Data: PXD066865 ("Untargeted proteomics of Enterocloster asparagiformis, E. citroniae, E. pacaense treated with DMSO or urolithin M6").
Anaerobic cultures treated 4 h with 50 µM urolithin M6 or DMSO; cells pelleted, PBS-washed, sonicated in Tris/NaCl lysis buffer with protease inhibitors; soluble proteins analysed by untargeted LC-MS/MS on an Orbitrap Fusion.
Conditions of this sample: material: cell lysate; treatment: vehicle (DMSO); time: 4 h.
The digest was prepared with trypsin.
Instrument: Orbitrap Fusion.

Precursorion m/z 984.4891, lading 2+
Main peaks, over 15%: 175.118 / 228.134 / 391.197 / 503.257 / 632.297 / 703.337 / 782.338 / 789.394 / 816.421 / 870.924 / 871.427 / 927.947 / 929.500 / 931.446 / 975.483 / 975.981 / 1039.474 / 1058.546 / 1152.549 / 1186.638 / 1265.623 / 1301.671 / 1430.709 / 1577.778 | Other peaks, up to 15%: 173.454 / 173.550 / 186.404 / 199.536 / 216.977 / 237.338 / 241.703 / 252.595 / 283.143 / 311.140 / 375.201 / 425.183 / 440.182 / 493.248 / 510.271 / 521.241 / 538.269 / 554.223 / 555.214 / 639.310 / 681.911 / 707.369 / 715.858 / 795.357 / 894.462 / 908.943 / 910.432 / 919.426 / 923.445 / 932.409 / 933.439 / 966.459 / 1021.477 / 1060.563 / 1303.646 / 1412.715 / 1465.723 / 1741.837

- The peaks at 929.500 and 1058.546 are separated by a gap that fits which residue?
  The spacing of 129.046 matches glutamate (E), whose residue mass is 129.043.

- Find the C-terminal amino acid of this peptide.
  Arginine [R].

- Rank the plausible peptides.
  INYFEDKELIAEQAER
Confidence in the match: confident

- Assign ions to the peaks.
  {"175.12": "y1", "228.13": "b2", "283.14": "internal YF-CO", "311.14": "internal YF", "375.20": "y3", "391.20": "b3", "425.18": "internal NYF", "440.18": "internal YFE", "503.26": "y4", "510.27": "a4", "521.24": "b4-NH3", "538.27": "b4", "554.22": "internal NYFE", "632.30": "y5", "703.34": "y6", "715.86": "y12 2+", "782.34": "b6", "789.39": "y13 2+", "816.42": "y7", "870.92": "y14 2+", "871.43": "y14 2+ M+1", "910.43": "b7", "919.43": "y15-NH3 2+", "927.95": "y15 2+", "929.50": "y8", "975.48": "precursor-H2O 2+", "975.98": "precursor-NH3 2+", "1039.47": "b8", "1058.55": "y9", "1152.55": "b9", "1186.64": "y10", "1301.67": "y11", "1430.71": "y12", "1465.72": "b12", "1577.78": "y13"}